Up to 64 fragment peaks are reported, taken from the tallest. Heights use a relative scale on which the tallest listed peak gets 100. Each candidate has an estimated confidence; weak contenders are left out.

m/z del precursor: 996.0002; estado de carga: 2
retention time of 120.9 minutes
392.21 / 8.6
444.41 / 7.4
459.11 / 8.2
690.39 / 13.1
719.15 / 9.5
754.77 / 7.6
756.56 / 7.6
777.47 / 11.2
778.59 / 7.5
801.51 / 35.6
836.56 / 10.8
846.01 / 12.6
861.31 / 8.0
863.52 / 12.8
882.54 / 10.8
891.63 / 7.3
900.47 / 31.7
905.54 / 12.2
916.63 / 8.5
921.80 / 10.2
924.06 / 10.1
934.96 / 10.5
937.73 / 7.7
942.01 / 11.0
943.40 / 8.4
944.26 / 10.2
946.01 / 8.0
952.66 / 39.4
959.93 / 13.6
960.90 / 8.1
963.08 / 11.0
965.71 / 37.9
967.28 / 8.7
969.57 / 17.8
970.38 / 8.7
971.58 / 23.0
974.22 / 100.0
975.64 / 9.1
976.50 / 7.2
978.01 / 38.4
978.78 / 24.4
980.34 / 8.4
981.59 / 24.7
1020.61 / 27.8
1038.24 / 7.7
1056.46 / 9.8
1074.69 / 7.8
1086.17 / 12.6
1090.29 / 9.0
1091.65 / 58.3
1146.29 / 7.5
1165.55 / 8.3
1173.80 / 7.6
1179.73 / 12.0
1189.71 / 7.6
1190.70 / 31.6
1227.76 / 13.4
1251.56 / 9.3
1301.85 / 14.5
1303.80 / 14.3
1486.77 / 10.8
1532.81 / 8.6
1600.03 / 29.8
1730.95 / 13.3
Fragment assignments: y3 +MNK 392.21; y6 +GQI 690.39; y7 +S 777.47; y8 +Q 905.54; y9 +D 1020.61; y10 +A 1091.65; y11 +V 1190.70; y12 +L 1303.80; y14 +TQ 1532.81; y17^2 +SNI 924.06; b7 801.51; b8 +V 900.47; b9 +A 971.58; b12 +DQS 1301.85; b14 +GQ 1486.77; b15 +I 1600.03; b16 +M 1730.95; y10-NH3 1074.69; y11-NH3 1173.80; b8-H2O 882.54
Rank 1: (carb)-TSNITQLVADQSGQIMNK (90%)
Modifications: carbamylation on the N-terminus
Molecular formula: C81H139N25O31S
Calculated monoisotopic mass: 1989.9790 Da
Error: +3.5 ppm
Matched intensity: 38%
Bond coverage: 12 of 17
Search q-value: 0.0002
From protein: Uncharacterized protein YtxH (ytxH, P40780)

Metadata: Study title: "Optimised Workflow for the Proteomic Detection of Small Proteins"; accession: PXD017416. Organism(s): Bacillus subtilis subsp. subtilis str. 168. Experimental condition: strain: 168 trp+; material: cells; extract: Lys-C digest; method: LTQ Orbitrap Elite, CID. Fragmentation = CID. Fragments were measured at unit resolution, so match them within 0.5 m/z.